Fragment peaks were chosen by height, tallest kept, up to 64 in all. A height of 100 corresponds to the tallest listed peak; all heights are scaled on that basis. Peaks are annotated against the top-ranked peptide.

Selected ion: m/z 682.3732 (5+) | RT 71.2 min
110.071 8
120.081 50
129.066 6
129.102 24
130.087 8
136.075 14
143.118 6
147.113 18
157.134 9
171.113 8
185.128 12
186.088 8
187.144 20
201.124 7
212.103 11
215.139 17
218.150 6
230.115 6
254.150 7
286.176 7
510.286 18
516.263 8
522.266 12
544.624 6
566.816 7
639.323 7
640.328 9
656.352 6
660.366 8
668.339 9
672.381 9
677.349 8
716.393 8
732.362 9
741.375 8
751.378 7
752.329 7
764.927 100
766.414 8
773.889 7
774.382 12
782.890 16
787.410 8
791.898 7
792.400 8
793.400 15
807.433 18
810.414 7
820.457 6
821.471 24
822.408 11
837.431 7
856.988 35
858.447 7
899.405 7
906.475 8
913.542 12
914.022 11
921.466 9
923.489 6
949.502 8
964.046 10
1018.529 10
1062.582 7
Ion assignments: 147.11 = y1 +K; 218.15 = y2 +A; 820.46 = y7; 949.50 = y8 +E; 1062.58 = y9 +I; 716.39 = y13^2; 764.93 = y14^2 +P; 510.29 = y14^3; 821.47 = y15^2 +L; 856.99 = y16^2 +A; 913.54 = y17^2 +I; 964.05 = y18^2 +T; 230.12 = b2 +QT; 656.35 = b6; 810.41 = b8 +PG; 923.49 = b9 +L; 677.35 = b14^2; 741.38 = b15^2 +Q; 791.90 = b16^2 +T; 129.10 = y1-H2O; 130.09 = y1-NH3; 201.12 = y2-NH3; 672.38 = y12-NH3^2; 212.10 = b2-H2O; 639.32 = b6-NH3; 792.40 = b8-H2O; 793.40 = b8-NH3; 906.48 = b9-NH3; 640.33 = b13-NH3^2; 668.34 = b14-H2O^2; 732.36 = b15-H2O^2; 782.89 = b16-H2O^2; 143.12 = internal GL-CO; 157.13 = internal IA-CO; 171.11 = internal GL; 185.13 = internal IA; 186.09 = internal QG; 187.14 = internal TI-CO; 215.14 = internal TI; 286.18 = internal TIA; 120.08 = imm(F)
ID: QTVNRGPGLGSTQGQTIALPAQGLIEFRDALAK (0.99)
Modified residues: none; Molecular formula: C148H247N45O47; Calculated monoisotopic mass: 3406.8321 Da; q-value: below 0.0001; Precursor neutral mass: 3406.830 Da

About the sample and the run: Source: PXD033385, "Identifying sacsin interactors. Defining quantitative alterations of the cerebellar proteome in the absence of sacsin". The study covers Homo sapiens and Mus musculus. Sample details: strain: C57BL/6; material: cerebellum; genotype: wild type; extract: whole tissue lysate (8 M urea); method: Orbitrap Exploris 480. Protein digestion was performed with trypsin. Method used for fragmentation: HCD.